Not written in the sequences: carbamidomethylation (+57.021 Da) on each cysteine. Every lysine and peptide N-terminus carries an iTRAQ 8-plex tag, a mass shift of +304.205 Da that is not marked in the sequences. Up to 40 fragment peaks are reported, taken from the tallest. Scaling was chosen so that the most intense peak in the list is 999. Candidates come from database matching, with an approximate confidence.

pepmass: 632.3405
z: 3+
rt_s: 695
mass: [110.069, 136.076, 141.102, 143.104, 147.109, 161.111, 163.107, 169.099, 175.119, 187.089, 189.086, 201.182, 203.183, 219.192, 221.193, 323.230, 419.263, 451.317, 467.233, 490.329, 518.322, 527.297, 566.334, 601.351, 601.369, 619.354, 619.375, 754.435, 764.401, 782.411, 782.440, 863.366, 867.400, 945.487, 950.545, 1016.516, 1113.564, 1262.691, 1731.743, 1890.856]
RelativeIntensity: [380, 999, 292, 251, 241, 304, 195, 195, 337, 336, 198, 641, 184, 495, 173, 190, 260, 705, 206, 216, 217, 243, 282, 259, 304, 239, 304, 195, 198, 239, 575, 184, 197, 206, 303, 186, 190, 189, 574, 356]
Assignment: GGVTYPAYTDDK
Conf.: high
Modified residues: only the fixed ones
Elemental formula: C71[13C]14H131N19[15N]2O27
Calculated mass: 1893.9934 Da
Precursor mass error: +3.3 ppm
Matched intensity: 41%
Bond coverage: 9 of 11
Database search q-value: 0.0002
Source protein: Glucose-6-phosphate 1-dehydrogenase (Ahy_A04g017237, A0A445DAE4)
Position in protein: 401-412
What each peak is: 136.076 is immonium Y | 451.317 is y(1) | 782.440 is b(5) | 601.369 is b(4)-H2O | 619.375 is b(4) | 566.334 is y(2) | 419.263 is b(2) | 782.411 is y(4) | 518.322 is b(3) | 490.329 is a(3) | 945.487 is y(5) | 764.401 is y(4)-H2O | 754.435 is a(5) | 1113.564 is y(7) | 1016.516 is y(6)

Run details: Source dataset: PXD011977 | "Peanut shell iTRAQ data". The sample was taken from Arachis hypogaea. Experimental condition: run type: fraction series; material: shell; extract: high-pH reversed-phase peptide fraction; itraq channels: mixed treatment conditions. Digestion of the proteins employed trypsin. The peptides were measured on TripleTOF 5600.